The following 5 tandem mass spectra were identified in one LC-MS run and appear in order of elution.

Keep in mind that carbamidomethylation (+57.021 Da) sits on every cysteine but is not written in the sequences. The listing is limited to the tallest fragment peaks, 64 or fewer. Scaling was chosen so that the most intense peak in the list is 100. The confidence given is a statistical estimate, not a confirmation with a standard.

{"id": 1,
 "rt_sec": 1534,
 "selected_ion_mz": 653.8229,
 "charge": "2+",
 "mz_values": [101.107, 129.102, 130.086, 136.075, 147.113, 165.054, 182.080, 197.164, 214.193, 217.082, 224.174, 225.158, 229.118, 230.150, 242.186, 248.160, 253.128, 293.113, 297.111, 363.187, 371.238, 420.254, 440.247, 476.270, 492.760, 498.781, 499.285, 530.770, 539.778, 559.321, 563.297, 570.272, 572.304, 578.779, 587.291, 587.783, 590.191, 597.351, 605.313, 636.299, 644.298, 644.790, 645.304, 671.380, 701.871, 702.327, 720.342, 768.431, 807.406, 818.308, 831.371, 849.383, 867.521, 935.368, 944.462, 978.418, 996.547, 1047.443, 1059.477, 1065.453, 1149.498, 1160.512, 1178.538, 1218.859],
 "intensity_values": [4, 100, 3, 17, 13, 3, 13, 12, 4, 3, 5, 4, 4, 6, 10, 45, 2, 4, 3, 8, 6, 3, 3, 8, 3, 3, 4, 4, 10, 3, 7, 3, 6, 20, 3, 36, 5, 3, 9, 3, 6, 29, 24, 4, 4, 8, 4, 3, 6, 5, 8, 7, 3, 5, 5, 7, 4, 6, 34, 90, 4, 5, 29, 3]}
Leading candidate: KISEEDELDTK (confidence 0.99)
What each peak is:
- 101.107: a1
- 129.102: y1-18
- 130.086: y1-17
- 147.113: y1
- 214.193: a2
- 217.082: internal SE
- 224.174: b2-18
- 225.158: b2-17
- 229.118: internal LD
- 230.150: y2-18
- 242.186: b2
- 248.160: y2
- 363.187: y3
- 440.247: b4-18
- 476.270: y4
- 570.272: b5-17
- 605.313: y5
- 645.304: p-17(2+)
- 702.327: b6
- 720.342: y6
- 831.371: b7
- 849.383: y7
- 944.462: b8
- 978.418: y8
- 1047.443: y9-18
- 1059.477: b9
- 1065.453: y9
- 1178.538: y10

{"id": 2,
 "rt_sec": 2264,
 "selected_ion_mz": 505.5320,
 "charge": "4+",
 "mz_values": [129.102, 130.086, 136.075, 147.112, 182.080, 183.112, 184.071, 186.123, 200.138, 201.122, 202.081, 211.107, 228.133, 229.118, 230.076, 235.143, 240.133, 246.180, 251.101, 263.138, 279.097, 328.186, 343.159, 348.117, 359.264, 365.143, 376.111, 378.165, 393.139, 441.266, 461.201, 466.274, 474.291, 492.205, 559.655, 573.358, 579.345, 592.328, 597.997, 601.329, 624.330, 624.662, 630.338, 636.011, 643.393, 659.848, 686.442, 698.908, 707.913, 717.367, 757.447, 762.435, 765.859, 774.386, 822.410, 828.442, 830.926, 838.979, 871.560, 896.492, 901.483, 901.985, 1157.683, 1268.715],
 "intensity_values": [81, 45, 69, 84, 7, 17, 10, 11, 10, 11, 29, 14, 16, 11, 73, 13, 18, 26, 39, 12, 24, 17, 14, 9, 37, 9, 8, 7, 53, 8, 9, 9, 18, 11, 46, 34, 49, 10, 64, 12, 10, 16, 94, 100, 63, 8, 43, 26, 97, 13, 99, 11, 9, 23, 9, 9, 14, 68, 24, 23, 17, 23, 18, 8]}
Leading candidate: INDYVEKGTQGKIVDLVK (confidence 0.99)
What each peak is:
- 129.102: y1-18
- 130.086: y1-17
- 136.075: immonium Y
- 147.112: y1
- 186.123: internal KG
- 200.138: a2
- 201.122: internal VE-28
- 202.081: internal ND-28
- 211.107: b2-17
- 228.133: b2
- 229.118: internal VE
- 230.076: internal ND
- 235.143: internal YV-28
- 246.180: y2
- 251.101: internal DY-28
- 263.138: internal YV
- 279.097: internal DY
- 328.186: internal IVD
- 343.159: b3
- 359.264: y3
- 378.165: internal DYV
- 393.139: internal NDY
- 441.266: internal IVDL
- 474.291: y4
- 492.205: internal NDYV
- 559.655: y15(3+)
- 573.358: y5
- 579.345: y11(2+)
- 597.997: y16(3+)
- 636.011: y17(3+)
- 643.393: y12(2+)
- 686.442: y6
- 698.908: y13-18(2+)
- 707.913: y13(2+)
- 757.447: y14(2+)
- 822.410: b15-17(2+)
- 830.926: b15(2+)
- 838.979: y15(2+)
- 871.560: y8
- 896.492: y16(2+)
- 1157.683: y11

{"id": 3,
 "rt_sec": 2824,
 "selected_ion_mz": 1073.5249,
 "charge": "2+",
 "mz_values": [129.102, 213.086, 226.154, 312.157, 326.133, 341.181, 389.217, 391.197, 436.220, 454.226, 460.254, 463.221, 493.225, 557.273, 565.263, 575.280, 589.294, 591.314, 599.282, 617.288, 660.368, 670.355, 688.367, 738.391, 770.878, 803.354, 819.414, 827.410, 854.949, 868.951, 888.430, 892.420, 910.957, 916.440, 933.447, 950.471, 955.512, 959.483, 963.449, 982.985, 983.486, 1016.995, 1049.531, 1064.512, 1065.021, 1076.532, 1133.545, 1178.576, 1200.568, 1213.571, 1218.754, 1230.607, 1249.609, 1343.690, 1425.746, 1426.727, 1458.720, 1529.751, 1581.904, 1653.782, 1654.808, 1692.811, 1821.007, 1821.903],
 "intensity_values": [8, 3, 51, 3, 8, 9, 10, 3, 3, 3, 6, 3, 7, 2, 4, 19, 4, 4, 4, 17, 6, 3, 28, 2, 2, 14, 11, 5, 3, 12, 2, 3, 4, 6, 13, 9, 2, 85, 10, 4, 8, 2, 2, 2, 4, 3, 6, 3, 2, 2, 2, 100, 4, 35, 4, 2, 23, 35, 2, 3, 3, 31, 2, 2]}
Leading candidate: [+42.0106]-ADPKYADLPGIARNEPDVY (confidence 0.99)
What each peak is:
- 213.086: internal DP
- 226.154: internal PK
- 326.133: b3
- 341.181: internal DPK
- 389.217: internal PKY
- 436.220: b4-18
- 454.226: b4
- 460.254: internal PKYA
- 493.225: y4
- 575.280: internal PKYAD
- 589.294: a5
- 599.282: b5-18
- 617.288: b5
- 688.367: internal PKYADL
- 803.354: b7
- 827.410: b15(2+)
- 892.420: y7
- 910.957: y16(2+)
- 916.440: b8
- 933.447: b17(2+)
- 950.471: y17-18(2+)
- 959.483: y17(2+)
- 963.449: y8
- 982.985: b18(2+)
- 983.486: b18(2+) isotope
- 1016.995: y18(2+)
- 1064.512: p-18(2+)
- 1065.021: p-18(2+) isotope
- 1076.532: y9
- 1133.545: y10
- 1213.571: y11-17
- 1230.607: y11
- 1343.690: y12
- 1458.720: y13
- 1529.751: y14
- 1692.811: y15

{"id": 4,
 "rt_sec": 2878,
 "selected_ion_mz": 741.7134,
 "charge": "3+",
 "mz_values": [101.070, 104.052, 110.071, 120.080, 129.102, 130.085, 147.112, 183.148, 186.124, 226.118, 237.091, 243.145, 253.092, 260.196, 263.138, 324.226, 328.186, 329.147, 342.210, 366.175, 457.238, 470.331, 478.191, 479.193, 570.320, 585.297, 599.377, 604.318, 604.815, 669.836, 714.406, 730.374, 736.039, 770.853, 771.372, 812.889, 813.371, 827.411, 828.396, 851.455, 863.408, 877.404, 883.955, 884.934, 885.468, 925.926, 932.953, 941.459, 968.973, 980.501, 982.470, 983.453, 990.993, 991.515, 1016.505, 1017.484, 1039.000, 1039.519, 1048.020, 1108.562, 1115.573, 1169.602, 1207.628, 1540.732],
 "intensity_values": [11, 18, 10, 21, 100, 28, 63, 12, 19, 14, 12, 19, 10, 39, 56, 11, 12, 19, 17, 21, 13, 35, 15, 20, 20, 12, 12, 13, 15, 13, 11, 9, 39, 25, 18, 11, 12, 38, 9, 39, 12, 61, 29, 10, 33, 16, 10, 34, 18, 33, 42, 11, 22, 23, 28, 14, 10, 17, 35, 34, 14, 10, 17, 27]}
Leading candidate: KNVDLLSDMVQEHDEPILK (confidence 0.99)
What each peak is:
- 101.070: immonium Q
- 104.052: immonium M
- 110.071: immonium H
- 129.102: y1-18
- 130.085: y1-17
- 147.112: y1
- 226.118: b2-17
- 243.145: b2
- 253.092: internal HD
- 260.196: y2
- 324.226: internal PIL
- 328.186: internal VDL
- 329.147: internal NVD
- 342.210: b3
- 457.238: b4
- 470.331: y4
- 570.320: b5
- 599.377: y5
- 604.318: y10(2+)
- 604.815: y10(2+) isotope
- 669.836: y11(2+)
- 714.406: y6
- 736.039: p-17(3+)
- 812.889: b14(2+)
- 827.411: y14(2+)
- 851.455: y7
- 877.404: b15(2+)
- 883.955: y15(2+)
- 885.468: b8
- 925.926: b16(2+)
- 932.953: y16-17(2+)
- 941.459: y16(2+)
- 980.501: y8
- 982.470: b17(2+)
- 990.993: y17(2+)
- 1016.505: b9
- 1039.000: b18(2+)
- 1039.519: y18-17(2+)
- 1048.020: y18(2+)
- 1108.562: y9
- 1115.573: b10
- 1207.628: y10
- 1540.732: y13

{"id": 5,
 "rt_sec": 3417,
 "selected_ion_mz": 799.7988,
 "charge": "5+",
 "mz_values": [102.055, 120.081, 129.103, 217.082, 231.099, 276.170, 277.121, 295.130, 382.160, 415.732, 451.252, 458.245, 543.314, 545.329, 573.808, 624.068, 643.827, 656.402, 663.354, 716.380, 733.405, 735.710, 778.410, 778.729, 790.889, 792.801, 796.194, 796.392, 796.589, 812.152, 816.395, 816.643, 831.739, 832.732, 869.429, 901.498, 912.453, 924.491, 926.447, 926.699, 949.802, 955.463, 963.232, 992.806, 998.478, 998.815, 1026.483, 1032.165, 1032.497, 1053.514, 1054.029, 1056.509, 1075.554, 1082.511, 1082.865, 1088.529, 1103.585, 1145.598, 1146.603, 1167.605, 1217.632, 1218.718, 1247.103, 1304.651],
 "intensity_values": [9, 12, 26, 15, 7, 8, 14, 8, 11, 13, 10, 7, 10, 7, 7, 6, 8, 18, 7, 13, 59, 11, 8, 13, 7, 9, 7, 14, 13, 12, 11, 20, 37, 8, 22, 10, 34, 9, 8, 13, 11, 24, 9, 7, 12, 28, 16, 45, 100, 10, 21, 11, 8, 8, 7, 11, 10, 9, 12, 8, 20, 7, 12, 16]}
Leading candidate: KFPVFNPATEEELCQVEEGDKEDVDKAVKAARQAF (confidence 0.90)
What each peak is:
- 102.055: immonium E
- 120.081: immonium F
- 276.170: b2
- 415.732: b7(2+)
- 451.252: b8(2+)
- 545.329: y10(2+)
- 663.354: y6
- 716.380: b6-17
- 733.405: b6
- 735.710: y20(3+)
- 778.410: y21(3+)
- 796.194: p-18(5+)
- 796.392: p-17(5+)
- 796.589: p-17(5+) isotope
- 831.739: y22(3+)
- 869.429: y23(3+)
- 901.498: b8
- 912.453: y24(3+)
- 924.491: y17(2+)
- 955.463: y25(3+)
- 998.478: y26(3+)
- 998.815: y26(3+) isotope
- 1032.165: y27(3+)
- 1032.497: y27(3+) isotope
- 1053.514: y19(2+)
- 1247.103: y22(2+)

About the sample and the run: The sample analysed here came from Homo sapiens. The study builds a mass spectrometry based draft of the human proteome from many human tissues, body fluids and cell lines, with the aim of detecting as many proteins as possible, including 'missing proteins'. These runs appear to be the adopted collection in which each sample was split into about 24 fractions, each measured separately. The technique used to fragment the peptides was HCD.